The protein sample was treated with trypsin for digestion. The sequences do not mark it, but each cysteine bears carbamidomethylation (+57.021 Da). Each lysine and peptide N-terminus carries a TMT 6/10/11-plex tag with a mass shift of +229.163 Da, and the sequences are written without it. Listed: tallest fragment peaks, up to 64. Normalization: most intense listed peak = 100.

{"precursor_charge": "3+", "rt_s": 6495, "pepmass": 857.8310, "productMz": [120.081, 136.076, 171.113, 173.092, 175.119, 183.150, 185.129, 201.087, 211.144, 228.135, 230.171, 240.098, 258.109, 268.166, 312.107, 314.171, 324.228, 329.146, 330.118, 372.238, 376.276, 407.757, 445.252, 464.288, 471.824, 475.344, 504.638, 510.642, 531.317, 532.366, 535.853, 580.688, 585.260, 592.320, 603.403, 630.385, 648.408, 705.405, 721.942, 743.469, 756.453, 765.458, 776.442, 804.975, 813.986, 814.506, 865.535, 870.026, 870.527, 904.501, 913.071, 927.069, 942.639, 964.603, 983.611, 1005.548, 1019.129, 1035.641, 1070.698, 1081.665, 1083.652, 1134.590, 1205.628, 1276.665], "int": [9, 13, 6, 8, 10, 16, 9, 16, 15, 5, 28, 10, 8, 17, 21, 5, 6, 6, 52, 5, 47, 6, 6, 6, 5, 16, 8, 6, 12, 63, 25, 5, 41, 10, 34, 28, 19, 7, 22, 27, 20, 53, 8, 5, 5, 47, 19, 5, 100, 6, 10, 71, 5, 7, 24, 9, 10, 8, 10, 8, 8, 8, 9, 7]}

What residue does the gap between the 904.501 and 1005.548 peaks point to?
Spacing 101.047 -> threonine (T), residue mass 101.048.

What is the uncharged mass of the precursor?
That works out to 2570.471 Da: (m/z − 1.00728) × 3.

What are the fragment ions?
Imm-F (120.081), y1 (175.119), tag ion (230.171), y4 (445.252), b3 (531.317), y5 (592.320), b4 (630.385), y6 (705.405), b5 (743.469), y7 (776.442), b6 (814.506), y8 (904.501), y9 (1005.548), b9 (1081.665), y10 (1134.590), y11 (1205.628), y12 (1276.665)

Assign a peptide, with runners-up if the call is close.
GLMVIAPLGLTAAETQALFAQAR
Estimated confidence: 0.90